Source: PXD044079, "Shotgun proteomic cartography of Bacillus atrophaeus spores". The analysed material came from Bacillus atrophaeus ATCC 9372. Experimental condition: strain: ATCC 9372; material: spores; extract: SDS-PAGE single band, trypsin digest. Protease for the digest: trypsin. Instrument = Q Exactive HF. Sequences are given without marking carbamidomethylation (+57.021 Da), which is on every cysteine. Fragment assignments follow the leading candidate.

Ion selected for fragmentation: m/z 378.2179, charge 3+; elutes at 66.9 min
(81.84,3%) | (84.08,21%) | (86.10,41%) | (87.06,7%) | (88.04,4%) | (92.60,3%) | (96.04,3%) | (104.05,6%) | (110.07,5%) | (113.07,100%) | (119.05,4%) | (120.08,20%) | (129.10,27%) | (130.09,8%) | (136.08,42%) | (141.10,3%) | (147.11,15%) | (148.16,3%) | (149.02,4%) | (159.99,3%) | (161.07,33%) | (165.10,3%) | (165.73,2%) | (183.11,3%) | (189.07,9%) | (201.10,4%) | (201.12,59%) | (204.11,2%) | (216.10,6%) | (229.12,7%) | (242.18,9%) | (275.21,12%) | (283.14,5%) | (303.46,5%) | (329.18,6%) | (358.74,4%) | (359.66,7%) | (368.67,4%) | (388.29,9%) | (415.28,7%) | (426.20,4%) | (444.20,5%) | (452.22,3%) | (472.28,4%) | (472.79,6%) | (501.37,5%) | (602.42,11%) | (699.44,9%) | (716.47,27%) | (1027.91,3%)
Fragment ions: {"y1": 147.11, "y2": 275.21, "y3": 388.29, "y4": 501.37, "y5": 602.42, "y6": 716.47, "y6(2+)": 358.74, "y7(2+)": 415.28, "y8(2+)": 472.79, "b2": 189.07, "y1-H2O": 129.10, "y1-NH3": 130.09, "y6-NH3": 699.44, "a2": 161.07, "internal-LNT": 329.18, "imm. K-NH3": 84.08, "imm. L/I": 86.10, "imm. N": 87.06, "imm. D": 88.04, "imm. M": 104.05}
Assignment: GMDLNTIIKK
Posterior probability: 99%
Mass error: -0.3 ppm; Bond coverage: 8 of 9; Measured neutral mass: 1131.632 Da; Order not fixed by the main ion series: G1-M2